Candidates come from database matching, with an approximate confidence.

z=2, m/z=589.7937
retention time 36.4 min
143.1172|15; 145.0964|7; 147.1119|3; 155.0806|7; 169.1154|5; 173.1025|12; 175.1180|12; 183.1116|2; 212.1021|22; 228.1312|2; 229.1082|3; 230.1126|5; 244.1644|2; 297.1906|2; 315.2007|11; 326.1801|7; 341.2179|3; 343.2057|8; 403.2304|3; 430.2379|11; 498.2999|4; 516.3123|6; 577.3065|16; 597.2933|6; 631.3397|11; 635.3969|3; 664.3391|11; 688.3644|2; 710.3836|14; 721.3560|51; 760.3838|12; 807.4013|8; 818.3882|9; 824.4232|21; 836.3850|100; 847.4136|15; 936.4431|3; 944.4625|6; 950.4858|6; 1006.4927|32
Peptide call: ATGIDGSFSPAR [near certain, 99%]
Formula: C50H79N15O18
Theoretical neutral mass: 1177.5728 Da
Share of listed intensity explained: 60%
Bonds covered: 8 of 11
Measured neutral mass: 1177.573 Da
Annotated peaks:
a2	145.0964
b2-H2O	155.0806
y1	175.1180
b3-H2O	212.1021
b3	230.1126
y3-NH3	326.1801
y3	343.2057
y4	430.2379
y5	577.3065
y6	664.3391
y7	721.3560
b9	836.3850
y10	1006.4927

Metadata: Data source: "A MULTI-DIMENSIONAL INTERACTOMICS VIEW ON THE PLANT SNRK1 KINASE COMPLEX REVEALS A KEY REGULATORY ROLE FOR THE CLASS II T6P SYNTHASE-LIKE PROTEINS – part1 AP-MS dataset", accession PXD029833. Sampled organism(s): Arabidopsis thaliana. The protein sample was treated with trypsin for digestion.